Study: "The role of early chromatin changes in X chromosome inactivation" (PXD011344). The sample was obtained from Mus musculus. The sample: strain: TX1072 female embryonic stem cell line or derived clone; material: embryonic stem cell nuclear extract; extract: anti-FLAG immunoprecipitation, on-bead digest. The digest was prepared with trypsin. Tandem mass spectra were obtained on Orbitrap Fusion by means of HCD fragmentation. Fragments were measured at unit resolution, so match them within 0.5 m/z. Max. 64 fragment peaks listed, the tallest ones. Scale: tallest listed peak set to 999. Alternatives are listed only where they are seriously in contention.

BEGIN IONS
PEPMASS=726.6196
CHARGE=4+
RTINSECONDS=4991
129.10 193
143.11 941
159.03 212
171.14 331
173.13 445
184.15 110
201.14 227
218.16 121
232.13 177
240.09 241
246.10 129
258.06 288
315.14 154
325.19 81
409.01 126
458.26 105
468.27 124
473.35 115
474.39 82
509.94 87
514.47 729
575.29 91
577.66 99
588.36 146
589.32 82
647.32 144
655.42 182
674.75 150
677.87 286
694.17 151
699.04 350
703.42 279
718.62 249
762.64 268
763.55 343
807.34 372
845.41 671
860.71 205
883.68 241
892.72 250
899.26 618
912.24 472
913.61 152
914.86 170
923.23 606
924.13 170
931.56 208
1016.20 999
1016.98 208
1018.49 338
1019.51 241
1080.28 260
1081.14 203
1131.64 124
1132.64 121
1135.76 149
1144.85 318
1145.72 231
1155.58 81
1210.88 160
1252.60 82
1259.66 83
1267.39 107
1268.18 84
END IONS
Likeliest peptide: GISLNMEQWSQLKEQISDIDDAVRK
Confidence in the match: near certain, 99%
Mods: none
Formula: C124H203N35O43S
Theoretical neutral mass: 2902.4495 Da
Error: -0.1 ppm
Explained intensity: 55%
Cleavages seen: 16 of 24
Species: Mus musculus
Observed mass: 2902.449 Da
Peak assignments: 473.35 = y4, 588.36 = y5, 703.42 = y6, 409.01 = y7^2+, 931.56 = y8, 1018.49 = y9, 509.94 = y9^2+, 1131.64 = y10, 1259.66 = y11, 923.23 = y16^2+, 1016.20 = y17^2+, 677.87 = y17^3+, 1080.28 = y18^2+, 1144.85 = y19^2+, 763.55 = y19^3+, 807.34 = y20^3+, 1267.39 = y21^2+, 845.41 = y21^3+, 912.24 = y23^3+, 171.14 = b2, 258.06 = b3, 129.10 = y1-H2O, 1135.76 = y19-H2O^2+, 240.09 = b3-H2O, 468.27 = b5-NH3, 143.11 = a2, 159.03 = immonium W, 1019.51 = y9 iso1